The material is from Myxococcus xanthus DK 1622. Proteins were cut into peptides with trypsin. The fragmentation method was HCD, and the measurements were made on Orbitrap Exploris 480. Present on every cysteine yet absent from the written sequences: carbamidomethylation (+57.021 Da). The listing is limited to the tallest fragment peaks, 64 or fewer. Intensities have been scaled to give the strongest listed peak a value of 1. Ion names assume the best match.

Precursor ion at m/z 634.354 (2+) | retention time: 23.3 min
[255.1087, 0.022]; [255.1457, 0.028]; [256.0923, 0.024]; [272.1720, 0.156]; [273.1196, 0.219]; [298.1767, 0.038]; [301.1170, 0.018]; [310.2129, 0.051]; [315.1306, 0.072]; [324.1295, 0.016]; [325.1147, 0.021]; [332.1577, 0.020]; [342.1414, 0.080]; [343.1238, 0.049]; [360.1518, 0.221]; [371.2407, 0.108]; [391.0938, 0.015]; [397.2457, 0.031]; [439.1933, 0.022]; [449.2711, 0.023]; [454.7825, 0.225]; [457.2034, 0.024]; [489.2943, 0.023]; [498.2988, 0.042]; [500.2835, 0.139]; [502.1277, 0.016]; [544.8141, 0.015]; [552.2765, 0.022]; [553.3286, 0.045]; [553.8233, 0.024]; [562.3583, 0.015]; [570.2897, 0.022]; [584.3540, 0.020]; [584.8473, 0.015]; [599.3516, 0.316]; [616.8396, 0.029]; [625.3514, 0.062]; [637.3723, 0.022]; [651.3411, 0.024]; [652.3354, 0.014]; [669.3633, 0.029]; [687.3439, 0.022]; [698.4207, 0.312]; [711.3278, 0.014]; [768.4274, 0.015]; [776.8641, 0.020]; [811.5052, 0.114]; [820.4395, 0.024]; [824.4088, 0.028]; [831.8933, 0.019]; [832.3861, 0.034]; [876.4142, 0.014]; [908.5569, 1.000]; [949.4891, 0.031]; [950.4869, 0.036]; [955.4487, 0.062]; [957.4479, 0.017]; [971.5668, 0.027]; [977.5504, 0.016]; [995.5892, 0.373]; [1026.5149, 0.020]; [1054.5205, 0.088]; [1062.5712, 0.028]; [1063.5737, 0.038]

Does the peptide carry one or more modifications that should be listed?
No modification to report.

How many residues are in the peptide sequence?
12 residues.

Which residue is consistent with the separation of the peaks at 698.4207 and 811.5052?
The gap equals 113.0845 and corresponds to leucine or isoleucine (L/I), which has a residue mass of 113.0841.

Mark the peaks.
272.1720 = y2 +PR, 371.2407 = y3 +V, 500.2835 = y4 +E, 599.3516 = y5 +V, 698.4207 = y6 +V, 811.5052 = y7 +I, 908.5569 = y8 +P, 454.7825 = y8++, 995.5892 = y9 +S, 498.2988 = y9++, 273.1196 = b3 +SGQ, 360.1518 = b4 +S, 457.2034 = b5 +P, 570.2897 = b6 +I, 669.3633 = b7 +V, 768.4274 = b8 +V, 255.1457 = y2-NH3, 489.2943 = y9-H2O++, 255.1087 = b3-H2O, 256.0923 = b3-NH3, 342.1414 = b4-H2O, 343.1238 = b4-NH3, 439.1933 = b5-H2O, 552.2765 = b6-H2O, 651.3411 = b7-H2O, 652.3354 = b7-NH3, 332.1577 = a4, 625.3514 = prec-H2O++, 298.1767 = int. SPI, 310.2129 = int. PIV, 397.2457 = int. SPIV

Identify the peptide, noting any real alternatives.
1. SGQSPIVVEVPR, 99%
Likely also present: FAQDCDVLEEELSSKK (3+, m/z 633.30): 449.2711 = y4, 562.3583 = y5, 820.4395 = y7, 949.4891 = y8, 1062.5712 = y9